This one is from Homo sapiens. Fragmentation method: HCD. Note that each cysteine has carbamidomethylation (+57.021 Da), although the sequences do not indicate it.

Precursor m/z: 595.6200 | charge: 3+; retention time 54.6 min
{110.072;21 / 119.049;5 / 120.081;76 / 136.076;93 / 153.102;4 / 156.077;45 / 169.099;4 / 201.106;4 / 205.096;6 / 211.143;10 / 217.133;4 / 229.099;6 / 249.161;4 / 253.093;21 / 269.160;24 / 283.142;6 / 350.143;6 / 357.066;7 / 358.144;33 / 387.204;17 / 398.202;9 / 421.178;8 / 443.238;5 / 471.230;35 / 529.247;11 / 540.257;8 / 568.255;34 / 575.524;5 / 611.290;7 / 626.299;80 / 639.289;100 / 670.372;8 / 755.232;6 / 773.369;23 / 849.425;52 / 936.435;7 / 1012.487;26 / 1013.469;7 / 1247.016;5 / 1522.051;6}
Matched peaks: 110.072 immonium H | 120.081 immonium F | 136.076 immonium Y | 156.077 y1 | 169.099 int. PA | 201.106 int. PM-CO | 211.143 int. PL | 229.099 int. PM | 253.093 b2 | 269.160 y2 | 350.143 b3 | 358.144 int. PME | 387.204 int. PAFA | 398.202 y3 | 421.178 b4 | 471.230 int. PMEL | 529.247 y4 | 540.257 a5 | 568.255 b5 | 611.290 a6 | 626.299 y5 | 639.289 b6 | 773.369 y6 | 849.425 b8 | 936.435 y7 | 1012.487 b9
Best hit: DHPAFAPLYFPMELH (confidence 99%)
Precursor mass error: -0.6 ppm | Share of listed intensity explained: 91% | Organism: Homo sapiens | Order taken from the database: D1-H2, P7-L8